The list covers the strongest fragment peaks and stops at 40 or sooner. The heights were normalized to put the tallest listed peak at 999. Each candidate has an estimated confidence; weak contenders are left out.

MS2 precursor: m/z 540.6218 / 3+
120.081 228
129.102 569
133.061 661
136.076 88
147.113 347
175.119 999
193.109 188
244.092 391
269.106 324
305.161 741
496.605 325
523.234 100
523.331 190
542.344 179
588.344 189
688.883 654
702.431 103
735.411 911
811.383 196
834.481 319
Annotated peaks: 147.113 is y1 +K, 588.344 is y5, 735.411 is y6 +F, 834.481 is y7 +V, 688.883 is y12++, 244.092 is b2 +DQ, 129.102 is y1-H2O, 120.081 is imm(F)
Best hit: DQGKQTQVFIRGDK (confidence 90%)
Elemental formula: C69H114N22O23 | Calculated mass: 1618.8427 Da | Intensity explained: 47% | Bonds covered: 5 of 13 | Observed mass: 1618.844 Da

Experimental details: The sample comes from Pseudomonas putida KT2440. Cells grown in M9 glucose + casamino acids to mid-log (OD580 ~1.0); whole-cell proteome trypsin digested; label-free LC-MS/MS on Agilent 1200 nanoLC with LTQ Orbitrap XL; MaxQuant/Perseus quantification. Conditions of this sample: strain: PaW85 (KT2440 isogenic); material: whole cells; genotype: truA deletion; medium: M9 glucose + casamino acids; time: mid-log phase. Proteolytic enzyme: trypsin. The peptides were measured on LTQ Orbitrap XL.